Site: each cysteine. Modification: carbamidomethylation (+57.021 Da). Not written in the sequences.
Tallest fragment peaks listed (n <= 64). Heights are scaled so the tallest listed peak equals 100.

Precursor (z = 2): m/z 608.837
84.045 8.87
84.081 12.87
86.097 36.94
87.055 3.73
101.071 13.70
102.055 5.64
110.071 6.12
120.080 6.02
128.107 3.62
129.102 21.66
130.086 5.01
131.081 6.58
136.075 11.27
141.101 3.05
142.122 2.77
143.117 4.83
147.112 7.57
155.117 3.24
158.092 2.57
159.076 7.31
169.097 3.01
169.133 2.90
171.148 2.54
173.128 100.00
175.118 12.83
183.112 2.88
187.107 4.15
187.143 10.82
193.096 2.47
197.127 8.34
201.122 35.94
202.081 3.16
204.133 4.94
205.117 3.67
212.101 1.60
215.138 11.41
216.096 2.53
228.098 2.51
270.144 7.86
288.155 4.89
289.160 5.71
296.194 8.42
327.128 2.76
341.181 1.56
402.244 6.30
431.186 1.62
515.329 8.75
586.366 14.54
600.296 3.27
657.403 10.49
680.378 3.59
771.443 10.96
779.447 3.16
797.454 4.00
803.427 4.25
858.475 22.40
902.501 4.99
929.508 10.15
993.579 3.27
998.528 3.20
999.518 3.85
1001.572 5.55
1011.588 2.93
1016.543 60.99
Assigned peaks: y(1) +R (175.12); y(2) +N (289.16); y(3) +I (402.24); y(4) +L (515.33); y(5) +A (586.37); y(6) +A (657.40); y(7) +N (771.44); y(8) +S (858.48); y(9) +A (929.51); y(10) +S (1016.54); b(2) +TV (201.12); b(3) +S (288.16); y(1)-17 (158.09); y(10)-18 (998.53); y(10)-17 (999.52); b(2)-18 (183.11); b(3)-18 (270.14); b(4)-18 (341.18); a(2) (173.13); internal SA-28 (131.08); internal SA (159.08); internal VS-18 (169.10); internal VS (187.11); internal SN (202.08); immonium L/I (86.10); immonium N (87.06)
Proposed peptide: TVSASNAALINR (prob. 99%)
Modifications: none; Formula: C50H89N17O18; Calculated monoisotopic mass: 1215.6571 Da; Share of listed intensity explained: 64%; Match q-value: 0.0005; Source protein: 3-hydroxyisobutyryl-CoA hydrolase (PTTT1_LOCUS54192, A0A8J9U0B6); Residues: 17-28; Organism: Phaeodactylum tricornutum; Precursor neutral mass: 1215.659 Da; Termini: one end was not made by the enzyme; Order not fixed by the main ion series: T1-V2

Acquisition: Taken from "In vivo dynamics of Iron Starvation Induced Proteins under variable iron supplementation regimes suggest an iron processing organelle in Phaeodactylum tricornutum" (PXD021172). The sample analysed here came from Phaeodactylum tricornutum. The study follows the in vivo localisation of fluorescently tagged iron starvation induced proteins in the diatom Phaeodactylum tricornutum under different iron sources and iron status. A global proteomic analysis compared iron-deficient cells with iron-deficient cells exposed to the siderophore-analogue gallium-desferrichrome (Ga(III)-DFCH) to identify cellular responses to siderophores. Experimental condition: material: cells. The digest was prepared with trypsin. These spectra were measured on Q Exactive Plus.